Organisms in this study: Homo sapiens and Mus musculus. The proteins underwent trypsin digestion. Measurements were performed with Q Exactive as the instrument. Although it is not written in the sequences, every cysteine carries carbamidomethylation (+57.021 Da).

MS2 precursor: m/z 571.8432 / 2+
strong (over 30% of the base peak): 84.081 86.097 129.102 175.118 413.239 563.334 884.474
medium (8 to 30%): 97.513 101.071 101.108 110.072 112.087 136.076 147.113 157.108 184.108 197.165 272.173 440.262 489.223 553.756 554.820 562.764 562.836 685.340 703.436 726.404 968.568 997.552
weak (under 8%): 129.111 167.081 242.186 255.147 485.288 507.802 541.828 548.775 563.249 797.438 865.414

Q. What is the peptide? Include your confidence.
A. KLSAFRPAPR
Confidence in the match: very strong

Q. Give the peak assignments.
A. 175.118: y1 +R; 272.173: y2 +P; 440.262: y4 +PA; 507.802: y9 2+; 242.186: b2 +KL; 968.568: b9; 157.108: y1-H2O; 255.147: y2-NH3; 726.404: y6-NH3; 797.438: y7-NH3; 884.474: y8-NH3; 997.552: y9-NH3; 101.108: a1; 562.836: p-H2O 2+; 563.334: p-NH3 2+; 84.081: imm. K-NH3; 86.097: imm. L/I; 112.087: imm. R-NH3